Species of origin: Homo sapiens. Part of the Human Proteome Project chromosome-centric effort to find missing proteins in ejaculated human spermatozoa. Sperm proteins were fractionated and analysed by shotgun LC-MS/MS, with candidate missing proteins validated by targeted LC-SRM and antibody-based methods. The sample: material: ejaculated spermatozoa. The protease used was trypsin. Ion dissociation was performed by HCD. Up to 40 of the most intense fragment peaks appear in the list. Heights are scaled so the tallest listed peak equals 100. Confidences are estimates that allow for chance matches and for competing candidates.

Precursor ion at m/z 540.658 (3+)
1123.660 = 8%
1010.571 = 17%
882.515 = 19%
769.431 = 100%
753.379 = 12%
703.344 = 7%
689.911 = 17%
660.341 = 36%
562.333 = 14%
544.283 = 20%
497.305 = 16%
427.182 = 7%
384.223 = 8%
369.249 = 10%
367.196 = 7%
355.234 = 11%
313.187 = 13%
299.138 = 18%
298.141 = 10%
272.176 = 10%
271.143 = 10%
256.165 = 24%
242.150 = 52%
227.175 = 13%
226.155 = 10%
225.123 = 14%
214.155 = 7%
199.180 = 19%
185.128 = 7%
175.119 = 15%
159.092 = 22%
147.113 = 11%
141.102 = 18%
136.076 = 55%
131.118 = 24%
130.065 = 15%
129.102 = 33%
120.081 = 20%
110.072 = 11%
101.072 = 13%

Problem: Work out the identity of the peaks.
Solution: 175.119 (y1); 544.283 (y5); 769.431 (y7); 882.515 (y8); 1010.571 (y9); 1123.660 (y10); 562.333 (y10^2); 689.911 (y13^2); 242.150 (b2); 313.187 (b3); 384.223 (b4); 497.305 (b5); 225.123 (b2-NH3); 367.196 (b4-NH3); 214.155 (a2); 185.128 (internal AI); 199.180 (internal II-CO); 226.155 (internal PK); 227.175 (internal II); 256.165 (internal AAI); 355.234 (internal IIQ); 369.249 (internal AAII); 101.072 (immonium Q)

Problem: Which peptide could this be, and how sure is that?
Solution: IQAAIIQIPKPASNR, probability 0.99

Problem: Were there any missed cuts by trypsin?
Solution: The peptide contains none.